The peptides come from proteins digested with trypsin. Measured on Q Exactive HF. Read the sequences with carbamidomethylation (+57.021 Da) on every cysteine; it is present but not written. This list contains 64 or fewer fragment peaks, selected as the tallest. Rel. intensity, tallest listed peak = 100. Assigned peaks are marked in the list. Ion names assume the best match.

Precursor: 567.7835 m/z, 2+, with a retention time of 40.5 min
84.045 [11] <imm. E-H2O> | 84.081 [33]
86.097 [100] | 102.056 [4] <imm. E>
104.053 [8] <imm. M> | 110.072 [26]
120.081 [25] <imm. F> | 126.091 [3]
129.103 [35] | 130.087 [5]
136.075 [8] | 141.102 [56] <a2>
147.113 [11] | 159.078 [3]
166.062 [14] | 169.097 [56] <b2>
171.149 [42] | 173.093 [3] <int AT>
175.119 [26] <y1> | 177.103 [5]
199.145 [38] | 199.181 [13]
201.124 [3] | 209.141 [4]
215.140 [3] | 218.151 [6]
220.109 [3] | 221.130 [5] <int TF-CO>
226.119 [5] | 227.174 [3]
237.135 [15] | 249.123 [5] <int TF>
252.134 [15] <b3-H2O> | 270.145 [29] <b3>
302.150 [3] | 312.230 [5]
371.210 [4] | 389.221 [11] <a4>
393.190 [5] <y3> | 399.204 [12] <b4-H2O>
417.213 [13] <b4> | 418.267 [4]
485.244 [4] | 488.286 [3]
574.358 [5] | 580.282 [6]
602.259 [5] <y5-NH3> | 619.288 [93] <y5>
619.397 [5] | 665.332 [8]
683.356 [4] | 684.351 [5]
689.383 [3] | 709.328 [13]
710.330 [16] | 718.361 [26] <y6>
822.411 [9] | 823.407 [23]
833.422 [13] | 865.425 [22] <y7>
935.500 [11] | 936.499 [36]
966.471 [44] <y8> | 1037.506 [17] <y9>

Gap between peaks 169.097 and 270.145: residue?
Taking the difference yields 101.048, in agreement with threonine (T), residue mass 101.048.

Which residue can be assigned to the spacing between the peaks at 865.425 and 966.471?
The gap amounts to 101.046; the matching residue is threonine (T) at residue mass 101.048.

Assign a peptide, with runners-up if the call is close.
PATFVPESMR 0.99